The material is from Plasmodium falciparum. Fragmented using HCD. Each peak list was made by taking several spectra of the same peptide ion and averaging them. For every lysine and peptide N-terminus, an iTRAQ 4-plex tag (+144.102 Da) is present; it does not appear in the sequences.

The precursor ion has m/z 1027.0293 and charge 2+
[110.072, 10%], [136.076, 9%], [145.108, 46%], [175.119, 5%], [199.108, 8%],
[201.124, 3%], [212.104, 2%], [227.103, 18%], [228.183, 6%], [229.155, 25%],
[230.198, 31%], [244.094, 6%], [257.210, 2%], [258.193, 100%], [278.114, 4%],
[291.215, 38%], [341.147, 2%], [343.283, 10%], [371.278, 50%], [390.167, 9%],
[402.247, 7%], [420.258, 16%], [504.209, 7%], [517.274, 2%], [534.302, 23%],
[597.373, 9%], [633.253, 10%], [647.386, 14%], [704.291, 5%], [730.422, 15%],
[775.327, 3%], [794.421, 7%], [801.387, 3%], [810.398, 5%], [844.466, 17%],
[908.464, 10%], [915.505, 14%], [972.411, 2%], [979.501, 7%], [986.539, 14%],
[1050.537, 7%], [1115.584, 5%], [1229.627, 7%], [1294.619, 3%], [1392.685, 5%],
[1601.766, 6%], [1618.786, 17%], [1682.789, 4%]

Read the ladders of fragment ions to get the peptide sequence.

Precursor (2+) at m/z 1027.0293: neutral mass 2052.044 Da.

Series: y; read from: C-terminus; start: water plus a proton (19.018):
y1 291.215: +272.197 = K(+144.10)
y2 420.258: +129.043 = E
y3 534.302: +114.044 = N
y4 647.386: +113.084 = L/I
y5 794.421: +147.035 = M(+15.99)
y6 908.464: +114.043 = N
y7 979.501: +71.037 = A
y8 1050.537: +71.036 = A
y? 1682.789: +632.252 = a gap that this step does not resolve
Delta (MH+ - last y): 370.26 = perhaps L/I + L/I, after taking off the terminal +144.10

b ions in order from the N-terminus, measured from a proton (1.007):
b1 258.193: +257.186 = L/I with the terminal +144.10
b2 371.278: +113.085 = L/I
b4 597.373: +226.095 = a gap (could be E + P, in either order)

Between the cleavages of b 597.373 and y 1050.537, by the precursor mass: 406.15 = a gap that this step does not resolve

Result: LL[gap 226.095][gap 406.15]AANM(ox)LNEK, incomplete where a mass is shown. Read L as L or I.

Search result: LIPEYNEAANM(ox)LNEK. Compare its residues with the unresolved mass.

- PE: calculated 226.095, observed 226.095
- YNE: calculated 406.149, observed 406.15
Its calculated mass is 2052.044 Da, and the precursor gives 2052.044.

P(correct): 99%
What each peak is: 136.08 -> imm(Y) | 145.11 -> tag ion | 199.11 -> int PE-CO | 227.10 -> int PE | 230.20 -> a1 | 244.09 -> int NE | 258.19 -> b1 | 278.11 -> int YN | 291.22 -> y1 | 343.28 -> a2 | 371.28 -> b2 | 390.17 -> int PEY | 402.25 -> y2-H2O | 420.26 -> y2 | 504.21 -> int PEYN | 517.27 -> y3-NH3 | 534.30 -> y3 | 597.37 -> b4 | 633.25 -> int PEYNE | 647.39 -> y4 | 704.29 -> int PEYNEA | 730.42 -> y5-CH4SO | 794.42 -> y5 | 844.47 -> y6-CH4SO | 908.46 -> y6 | 915.51 -> y7-CH4SO | 979.50 -> y7 | 986.54 -> y8-CH4SO | 1050.54 -> y8 | 1115.58 -> y9-CH4SO | 1229.63 -> y10-CH4SO | 1392.69 -> y11-CH4SO | 1618.79 -> y13-CH4SO | 1682.79 -> y13